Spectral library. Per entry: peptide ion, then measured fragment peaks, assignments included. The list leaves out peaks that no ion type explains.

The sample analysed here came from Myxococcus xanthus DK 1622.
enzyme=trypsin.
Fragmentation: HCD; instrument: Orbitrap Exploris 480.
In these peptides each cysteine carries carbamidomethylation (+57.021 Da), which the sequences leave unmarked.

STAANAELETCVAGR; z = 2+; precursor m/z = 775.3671
257.124 (142) "internal-AAN"
260.124 (229) "b3"
303.177 (300) "y3"
313.151 (54) "b4-H2O"
314.170 (49) "internal-AEL"
315.129 (56) "internal-NAE"
328.161 (68) "internal-AANA"
331.162 (178) "b4"
402.248 (87) "y4"
428.175 (247) "b5-NH3"
445.206 (111) "b5"
498.233 (68) "b6-H2O"
499.216 (173) "b6-NH3"
516.243 (176) "b6"
562.277 (187) "y5"
628.257 (92) "b7-NH3"
645.287 (55) "b7"
663.324 (487) "y6"
792.366 (721) "y7"
905.451 (924) "y8"
1016.484 (88) "y9-H2O"
1034.495 (999) "y9"
1105.529 (636) "y10"
1202.553 (61) "y11-NH3"
1219.574 (722) "y11"
1290.607 (224) "y12"
1361.639 (123) "y13"
Estimated confidence: confident, 99%